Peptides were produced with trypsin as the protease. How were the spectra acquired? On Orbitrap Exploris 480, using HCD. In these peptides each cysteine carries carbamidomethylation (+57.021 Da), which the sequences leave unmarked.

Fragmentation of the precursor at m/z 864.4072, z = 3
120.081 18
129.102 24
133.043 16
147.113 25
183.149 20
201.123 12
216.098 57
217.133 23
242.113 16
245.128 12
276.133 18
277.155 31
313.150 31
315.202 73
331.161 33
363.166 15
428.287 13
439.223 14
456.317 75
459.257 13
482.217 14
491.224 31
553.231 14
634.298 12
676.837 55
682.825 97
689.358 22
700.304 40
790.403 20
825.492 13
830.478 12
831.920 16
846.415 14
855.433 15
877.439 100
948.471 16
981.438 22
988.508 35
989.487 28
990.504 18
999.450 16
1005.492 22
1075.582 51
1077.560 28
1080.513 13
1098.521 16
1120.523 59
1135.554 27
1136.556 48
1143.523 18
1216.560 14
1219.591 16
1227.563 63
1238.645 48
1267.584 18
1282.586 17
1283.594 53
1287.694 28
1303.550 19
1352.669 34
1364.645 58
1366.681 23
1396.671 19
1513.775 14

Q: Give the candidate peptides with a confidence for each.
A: AETHNFPTTVEPFN[Deamidated]GASTGTGGEIR, 0.99

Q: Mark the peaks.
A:
| m/z | ion |
|---|---|
| 877.439 | y9+ |
| 682.825 | y14++ |
| 1227.563 | b11+ |
| 1120.523 | y12+ |
| 1364.645 | y14+ |
| 216.098 | int. GAS |
| 700.304 | b6+ |
| 491.224 | b9-H2O++ |
| 1005.492 | y11+ |
| 689.358 | y7+ |
| 981.438 | b9-H2O+ |
| 790.403 | y8+ |
| 120.081 | imm F |
| 1267.584 | y13+ |
| 999.450 | b9+ |
| 1098.521 | b10+ |
| 948.471 | y10+ |
| 553.231 | b5+ |
| 439.223 | y9++ |
| 1080.513 | b10-H2O+ |
| 634.298 | y13++ |

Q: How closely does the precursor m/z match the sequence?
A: The mass error is +2.4 ppm, as the calculated m/z is 864.4051.

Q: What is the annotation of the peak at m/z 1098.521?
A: The ion at m/z 1098.521 is b10+, corresponding to the first 10 residues (AETHNFPTTV), charge 1+.

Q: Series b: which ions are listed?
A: b5, b6, b9, b10 and b11.